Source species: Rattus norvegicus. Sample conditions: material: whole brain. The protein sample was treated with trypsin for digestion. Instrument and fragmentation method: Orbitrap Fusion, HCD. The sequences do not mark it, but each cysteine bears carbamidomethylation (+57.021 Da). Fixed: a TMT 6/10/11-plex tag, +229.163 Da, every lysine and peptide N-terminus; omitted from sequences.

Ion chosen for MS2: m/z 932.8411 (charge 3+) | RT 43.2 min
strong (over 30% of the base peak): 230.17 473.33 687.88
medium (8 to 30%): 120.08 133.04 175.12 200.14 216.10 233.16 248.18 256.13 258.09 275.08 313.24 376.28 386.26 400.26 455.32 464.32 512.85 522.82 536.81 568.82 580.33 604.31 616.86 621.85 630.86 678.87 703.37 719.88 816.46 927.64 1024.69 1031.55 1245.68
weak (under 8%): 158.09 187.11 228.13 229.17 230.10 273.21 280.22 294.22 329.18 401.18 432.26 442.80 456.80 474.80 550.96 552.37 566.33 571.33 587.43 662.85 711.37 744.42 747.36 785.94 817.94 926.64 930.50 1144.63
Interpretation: KM(ox)ELCSTNITLTNLVSVNER
Match confidence: secure
Modified residues: oxidation on M2 | Calculated mass: 2795.4927 Da | Precursor error: +3.1 ppm | Intensity explained: 35% | Backbone bonds with an ion: 13 of 19 | Stretches of unproven order: M2-E3, L4-C5, S6-T7, S16-E19
Identified fragments: 230.17: intact tag, 1245.68: y11+, 175.12: y1+, 1031.55: y9+, 604.31: y5+, 719.88: b8++, 816.46: y7+, 703.37: y6+, 133.04: imm. C(cam), 568.82: b5++, 587.43: b1+, 930.50: y8+, 1144.63: y10+, 401.18: y3-NH3+, 294.22: b1++, 662.85: b7++, 432.26: b3++, 329.18: internal-TNI, 158.09: y1-NH3+, 817.94: b10-H2O++